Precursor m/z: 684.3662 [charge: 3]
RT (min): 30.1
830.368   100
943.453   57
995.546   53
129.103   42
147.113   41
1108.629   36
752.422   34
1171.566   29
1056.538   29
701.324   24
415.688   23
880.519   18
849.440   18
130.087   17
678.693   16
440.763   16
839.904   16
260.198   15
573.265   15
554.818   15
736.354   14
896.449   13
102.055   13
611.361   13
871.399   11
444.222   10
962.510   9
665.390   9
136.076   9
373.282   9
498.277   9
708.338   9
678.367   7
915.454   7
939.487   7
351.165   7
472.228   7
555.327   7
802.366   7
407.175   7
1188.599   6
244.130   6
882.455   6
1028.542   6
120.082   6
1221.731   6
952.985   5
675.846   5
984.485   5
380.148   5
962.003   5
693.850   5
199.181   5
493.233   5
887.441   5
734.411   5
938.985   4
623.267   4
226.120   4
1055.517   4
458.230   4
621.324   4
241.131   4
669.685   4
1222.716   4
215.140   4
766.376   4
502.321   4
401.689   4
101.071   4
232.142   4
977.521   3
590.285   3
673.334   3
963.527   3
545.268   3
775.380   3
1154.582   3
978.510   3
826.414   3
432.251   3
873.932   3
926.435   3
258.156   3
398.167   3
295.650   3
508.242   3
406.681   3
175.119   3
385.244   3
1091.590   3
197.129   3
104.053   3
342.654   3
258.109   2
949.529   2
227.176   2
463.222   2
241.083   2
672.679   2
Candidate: TRGEEQEIIDKSYELLK
Assignment confidence: 99%
Mods: none; Molecular formula: C89H147N23O32; Theoretical neutral mass: 2050.0582 Da; Precursor mass error: +9.0 ppm; Matched intensity: 79%; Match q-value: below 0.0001; From protein: High-affinity branched-chain amino acid ABC transporter, ATP binding protein (DVU_0550, Q72EM7); Position in protein: 127-143; Taxon: Nitratidesulfovibrio vulgaris; Measured neutral mass: 2050.077 Da; Order taken from the database: T1-R2, G3-E4
Interpreted peaks: 147.113 -> y1; 260.198 -> y2; 373.282 -> y3; 502.321 -> y4; 665.390 -> y5; 752.422 -> y6; 880.519 -> y7; 440.763 -> y7²⁺; 995.546 -> y8; 498.277 -> y8²⁺; 1108.629 -> y9; 554.818 -> y9²⁺; 611.361 -> y10²⁺; 258.156 -> b2; 444.222 -> b4; 573.265 -> b5; 701.324 -> b6; 351.165 -> b6²⁺; 830.368 -> b7; 415.688 -> b7²⁺; 943.453 -> b8; 472.228 -> b8²⁺; 1056.538 -> b9; 1171.566 -> b10; 693.850 -> b12²⁺; 775.380 -> b13²⁺; 839.904 -> b14²⁺; 896.449 -> b15²⁺; 952.985 -> b16²⁺; 129.103 -> y1-H2O; 130.087 -> y1-NH3; 734.411 -> y6-H2O; 432.251 -> y7-NH3²⁺; 978.510 -> y8-NH3; 241.131 -> b2-NH3; 342.654 -> b6-NH3²⁺; 406.681 -> b7-H2O²⁺; 407.175 -> b7-NH3²⁺; 463.222 -> b8-H2O²⁺; 766.376 -> b13-H2O²⁺; 887.441 -> b15-H2O²⁺; 545.268 -> a5; 673.334 -> a6; 915.454 -> a8; 1028.542 -> a9; 678.693 -> precursor-NH3³⁺; 199.181 -> int. II-CO; 227.176 -> int. II; 244.130 -> int. DK; 258.109 -> int. EQ; 380.148 -> int. SYE; 493.233 -> int. SYEL; 508.242 -> int. KSYE; 101.071 -> Imm-Q; 102.055 -> Imm-E; 136.076 -> Imm-Y

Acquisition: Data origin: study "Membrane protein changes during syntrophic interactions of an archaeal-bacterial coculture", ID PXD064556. Species listed for the study: Nitratidesulfovibrio vulgaris str. Hildenborough and Methanococcus maripaludis S2. The sample: material: whole cells; medium: CCMA medium, anaerobic, 37 °C; time: stationary phase. Digestion: trypsin. How were the spectra acquired? On Orbitrap Exploris 480, using HCD.